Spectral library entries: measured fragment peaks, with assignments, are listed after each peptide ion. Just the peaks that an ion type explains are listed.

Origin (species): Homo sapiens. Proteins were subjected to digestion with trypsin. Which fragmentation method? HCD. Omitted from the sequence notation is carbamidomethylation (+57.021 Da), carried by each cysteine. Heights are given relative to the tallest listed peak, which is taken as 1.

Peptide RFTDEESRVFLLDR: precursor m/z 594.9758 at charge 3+
• (175.119 0.83) = y1+
• (503.296 1.00) = y8++
• (511.238 0.14) = b8++
• (520.250 0.48) = b4+
• (567.817 0.17) = y9++
• (588.971 0.12) = prec-H2O+++
• (589.300 0.55) = prec-NH3+++
• (632.339 0.66) = y10++
• (649.290 0.17) = b5+
• (663.385 0.16) = y5+
• (690.849 0.10) = b11++
• (740.364 0.12) = y12++
• (747.389 0.14) = b12++
• (750.338 0.11) = a6+
• (762.449 0.12) = y6+
• (778.335 0.52) = b6+
• (804.904 0.83) = b13++
• (813.900 0.30) = y13++
Est. probability: 99%